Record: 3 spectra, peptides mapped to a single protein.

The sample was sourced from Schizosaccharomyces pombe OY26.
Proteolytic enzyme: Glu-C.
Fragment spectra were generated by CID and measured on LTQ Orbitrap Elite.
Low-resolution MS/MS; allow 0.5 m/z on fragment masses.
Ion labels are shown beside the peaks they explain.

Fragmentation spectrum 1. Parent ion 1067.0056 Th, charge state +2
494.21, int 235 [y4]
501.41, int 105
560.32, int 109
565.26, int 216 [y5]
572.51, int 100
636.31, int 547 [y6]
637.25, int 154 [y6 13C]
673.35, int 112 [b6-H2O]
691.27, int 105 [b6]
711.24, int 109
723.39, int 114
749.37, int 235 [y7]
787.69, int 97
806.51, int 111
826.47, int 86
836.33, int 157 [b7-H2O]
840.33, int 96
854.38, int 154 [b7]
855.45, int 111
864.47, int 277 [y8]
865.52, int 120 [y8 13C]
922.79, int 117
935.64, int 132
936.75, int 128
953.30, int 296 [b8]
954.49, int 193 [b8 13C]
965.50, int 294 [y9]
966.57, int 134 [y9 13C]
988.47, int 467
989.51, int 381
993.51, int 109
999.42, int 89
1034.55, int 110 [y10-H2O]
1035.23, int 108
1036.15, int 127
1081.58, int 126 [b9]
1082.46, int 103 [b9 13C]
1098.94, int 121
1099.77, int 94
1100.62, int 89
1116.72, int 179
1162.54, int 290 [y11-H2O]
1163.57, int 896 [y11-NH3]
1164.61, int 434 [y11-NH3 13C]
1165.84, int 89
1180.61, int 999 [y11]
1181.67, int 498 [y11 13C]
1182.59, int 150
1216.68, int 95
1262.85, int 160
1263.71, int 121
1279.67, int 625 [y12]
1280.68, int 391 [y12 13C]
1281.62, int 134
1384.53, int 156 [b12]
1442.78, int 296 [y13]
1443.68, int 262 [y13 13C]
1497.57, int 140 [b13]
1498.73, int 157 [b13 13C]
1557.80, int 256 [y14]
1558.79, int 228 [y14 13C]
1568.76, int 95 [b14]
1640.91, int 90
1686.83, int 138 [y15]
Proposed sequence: LEGFEDYVQSTDIAAM(ox)SKL, 99%

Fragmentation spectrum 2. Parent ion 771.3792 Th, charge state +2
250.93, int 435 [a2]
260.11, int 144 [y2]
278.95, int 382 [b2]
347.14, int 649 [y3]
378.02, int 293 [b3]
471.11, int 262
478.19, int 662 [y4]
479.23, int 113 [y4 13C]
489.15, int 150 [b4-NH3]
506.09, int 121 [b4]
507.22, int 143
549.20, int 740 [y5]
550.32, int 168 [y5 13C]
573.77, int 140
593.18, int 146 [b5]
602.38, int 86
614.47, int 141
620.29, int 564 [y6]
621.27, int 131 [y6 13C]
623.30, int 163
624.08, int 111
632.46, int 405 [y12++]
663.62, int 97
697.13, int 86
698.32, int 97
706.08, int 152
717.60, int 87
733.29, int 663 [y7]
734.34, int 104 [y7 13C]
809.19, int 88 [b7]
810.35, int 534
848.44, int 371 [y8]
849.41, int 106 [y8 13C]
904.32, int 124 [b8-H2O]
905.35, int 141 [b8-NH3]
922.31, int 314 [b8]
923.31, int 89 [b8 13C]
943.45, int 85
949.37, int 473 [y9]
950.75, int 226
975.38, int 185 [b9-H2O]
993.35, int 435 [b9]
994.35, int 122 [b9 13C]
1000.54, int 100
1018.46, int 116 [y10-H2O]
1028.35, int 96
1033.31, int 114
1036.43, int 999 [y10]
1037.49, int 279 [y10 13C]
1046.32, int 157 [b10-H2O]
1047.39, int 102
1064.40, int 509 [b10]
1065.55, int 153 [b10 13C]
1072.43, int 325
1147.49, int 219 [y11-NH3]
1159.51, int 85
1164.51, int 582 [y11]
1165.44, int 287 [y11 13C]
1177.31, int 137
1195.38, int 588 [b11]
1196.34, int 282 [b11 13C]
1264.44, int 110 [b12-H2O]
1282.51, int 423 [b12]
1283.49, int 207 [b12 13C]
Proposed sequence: DYVQSTDIAAMSKL, 99%

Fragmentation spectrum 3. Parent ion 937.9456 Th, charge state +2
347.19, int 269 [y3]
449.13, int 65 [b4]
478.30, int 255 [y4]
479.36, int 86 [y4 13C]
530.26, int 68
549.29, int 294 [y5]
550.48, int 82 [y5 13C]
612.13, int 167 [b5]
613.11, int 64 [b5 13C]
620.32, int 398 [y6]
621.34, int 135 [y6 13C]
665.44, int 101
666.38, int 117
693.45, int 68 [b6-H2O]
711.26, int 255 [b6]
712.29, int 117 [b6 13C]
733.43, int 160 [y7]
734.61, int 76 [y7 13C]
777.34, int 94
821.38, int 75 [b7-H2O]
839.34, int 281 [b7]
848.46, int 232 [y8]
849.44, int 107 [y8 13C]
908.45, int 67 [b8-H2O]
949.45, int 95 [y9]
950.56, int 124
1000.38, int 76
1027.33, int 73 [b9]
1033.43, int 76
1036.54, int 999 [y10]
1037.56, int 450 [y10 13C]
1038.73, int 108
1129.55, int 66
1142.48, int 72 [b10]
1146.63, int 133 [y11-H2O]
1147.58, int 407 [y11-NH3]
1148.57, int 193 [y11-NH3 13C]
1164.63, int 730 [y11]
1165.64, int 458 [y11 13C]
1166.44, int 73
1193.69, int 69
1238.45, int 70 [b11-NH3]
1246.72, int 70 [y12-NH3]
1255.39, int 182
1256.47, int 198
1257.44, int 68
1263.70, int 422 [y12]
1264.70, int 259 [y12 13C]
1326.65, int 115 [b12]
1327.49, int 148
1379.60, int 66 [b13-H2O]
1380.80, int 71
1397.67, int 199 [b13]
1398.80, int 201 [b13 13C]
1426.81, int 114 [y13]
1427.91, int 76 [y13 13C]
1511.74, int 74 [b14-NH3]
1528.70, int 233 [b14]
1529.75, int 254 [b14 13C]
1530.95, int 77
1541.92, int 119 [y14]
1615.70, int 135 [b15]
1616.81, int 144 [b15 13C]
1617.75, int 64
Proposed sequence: GFEDYVQSTDIAAMSKL, 99%

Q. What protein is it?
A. Elongation factor 1-beta (tef5, O74173).

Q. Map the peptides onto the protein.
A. LEGFEDYVQSTDIAAMSKL (196-214), GFEDYVQSTDIAAMSKL (198-214), DYVQSTDIAAMSKL (201-214).

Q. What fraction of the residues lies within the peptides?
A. Coverage = 19/214 residues = 9%.